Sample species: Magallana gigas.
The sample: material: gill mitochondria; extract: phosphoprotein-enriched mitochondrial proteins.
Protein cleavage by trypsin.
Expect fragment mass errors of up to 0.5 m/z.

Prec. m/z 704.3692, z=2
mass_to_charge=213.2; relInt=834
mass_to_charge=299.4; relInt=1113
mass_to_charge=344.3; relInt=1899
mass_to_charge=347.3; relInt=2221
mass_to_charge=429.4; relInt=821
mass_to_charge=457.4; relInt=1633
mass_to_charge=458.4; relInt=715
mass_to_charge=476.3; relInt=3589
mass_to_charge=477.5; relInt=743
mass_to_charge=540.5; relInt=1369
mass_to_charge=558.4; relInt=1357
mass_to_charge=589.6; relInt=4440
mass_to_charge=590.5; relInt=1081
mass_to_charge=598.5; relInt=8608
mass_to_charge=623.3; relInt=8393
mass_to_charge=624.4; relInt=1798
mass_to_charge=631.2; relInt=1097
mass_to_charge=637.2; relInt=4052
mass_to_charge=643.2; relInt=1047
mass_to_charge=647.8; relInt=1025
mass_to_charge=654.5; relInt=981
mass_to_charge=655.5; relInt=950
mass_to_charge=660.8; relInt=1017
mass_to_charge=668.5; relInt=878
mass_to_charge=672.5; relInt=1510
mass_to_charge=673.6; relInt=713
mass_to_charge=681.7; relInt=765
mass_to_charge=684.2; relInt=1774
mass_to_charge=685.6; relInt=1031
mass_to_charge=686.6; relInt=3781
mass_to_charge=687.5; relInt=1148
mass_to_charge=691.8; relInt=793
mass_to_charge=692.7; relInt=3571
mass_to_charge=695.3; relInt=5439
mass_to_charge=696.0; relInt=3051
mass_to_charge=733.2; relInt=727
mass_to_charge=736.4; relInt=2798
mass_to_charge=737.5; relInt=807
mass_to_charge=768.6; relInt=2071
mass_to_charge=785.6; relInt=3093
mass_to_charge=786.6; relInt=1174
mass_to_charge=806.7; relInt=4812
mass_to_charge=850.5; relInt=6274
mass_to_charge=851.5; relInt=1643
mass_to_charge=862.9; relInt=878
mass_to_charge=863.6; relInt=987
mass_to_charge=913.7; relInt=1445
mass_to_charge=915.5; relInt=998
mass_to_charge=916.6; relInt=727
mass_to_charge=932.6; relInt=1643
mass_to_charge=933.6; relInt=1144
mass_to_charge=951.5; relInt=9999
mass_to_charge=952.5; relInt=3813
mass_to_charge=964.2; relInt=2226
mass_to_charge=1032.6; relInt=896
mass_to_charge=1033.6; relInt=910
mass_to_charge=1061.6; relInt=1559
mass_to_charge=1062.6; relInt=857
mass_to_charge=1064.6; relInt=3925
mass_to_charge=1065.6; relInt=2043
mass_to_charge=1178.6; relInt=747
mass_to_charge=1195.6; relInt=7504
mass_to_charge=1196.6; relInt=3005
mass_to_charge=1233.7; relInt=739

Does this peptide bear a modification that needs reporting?
No modifications to list.

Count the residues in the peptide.
Residues: 12.

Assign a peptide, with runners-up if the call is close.
IVMLTNLFEGDR
Probability: 99%

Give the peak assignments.
213.2 b2, 344.3 b3, 347.3 y3, 429.4 a4, 457.4 b4, 476.3 y4, 477.5 y4 isotope, 540.5 b5-H2O, 558.4 b5, 598.5 y10 2+, 623.3 y5, 624.4 y5 isotope, 654.5 b6-H2O, 672.5 b6, 673.6 b6 isotope, 695.3 parent-H2O 2+, 736.4 y6, 737.5 y6 isotope, 768.6 b7-NH3, 785.6 b7, 786.6 b7 isotope, 850.5 y7, 851.5 y7 isotope, 915.5 b8-NH3, 916.6 b8-NH3 isotope, 932.6 b8, 933.6 b8 isotope, 951.5 y8, 952.5 y8 isotope, 1061.6 b9, 1062.6 b9 isotope, 1064.6 y9, 1065.6 y9 isotope, 1178.6 y10-NH3, 1195.6 y10, 1196.6 y10 isotope, 1233.7 b11

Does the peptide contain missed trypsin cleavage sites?
Count: 0.